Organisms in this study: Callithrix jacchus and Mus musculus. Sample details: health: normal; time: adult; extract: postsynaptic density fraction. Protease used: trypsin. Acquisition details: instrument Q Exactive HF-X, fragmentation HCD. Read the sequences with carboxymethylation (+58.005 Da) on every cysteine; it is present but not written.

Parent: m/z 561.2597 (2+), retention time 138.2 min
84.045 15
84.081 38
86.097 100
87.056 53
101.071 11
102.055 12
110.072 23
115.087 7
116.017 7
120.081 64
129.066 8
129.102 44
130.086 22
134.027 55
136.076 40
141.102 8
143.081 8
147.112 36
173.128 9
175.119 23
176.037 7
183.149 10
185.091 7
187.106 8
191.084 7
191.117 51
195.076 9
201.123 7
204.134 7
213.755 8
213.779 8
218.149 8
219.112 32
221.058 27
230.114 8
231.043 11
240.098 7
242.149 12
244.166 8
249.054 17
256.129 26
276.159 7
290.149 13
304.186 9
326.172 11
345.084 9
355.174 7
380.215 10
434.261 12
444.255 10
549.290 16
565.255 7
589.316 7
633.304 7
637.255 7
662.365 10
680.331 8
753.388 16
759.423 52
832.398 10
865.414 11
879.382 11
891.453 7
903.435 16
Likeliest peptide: CSNPLDTSVK [0.99]
Modified residues: only the fixed ones
Formula: C45H76N12O19S
Calculated mass: 1120.5070 Da
Mass error: -2.0 ppm
Share of listed intensity explained: 46%
Backbone bonds with an ion: 6 of 9
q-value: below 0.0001
Measured neutral mass: 1120.505 Da
Residues whose order the peaks leave open: C1-S2, T7-V9
Explained peaks: {"84.081": "immonium K-NH3", "86.097": "immonium L/I", "87.056": "immonium N", "129.102": "y1-H2O", "130.086": "y1-NH3", "134.027": "a1", "147.112": "y1", "221.058": "a2", "231.043": "b2-H2O", "249.054": "b2", "326.172": "internal-PLD", "345.084": "b3-H2O", "380.215": "y7^2", "434.261": "y4", "549.290": "y5", "662.365": "y6", "759.423": "y7"}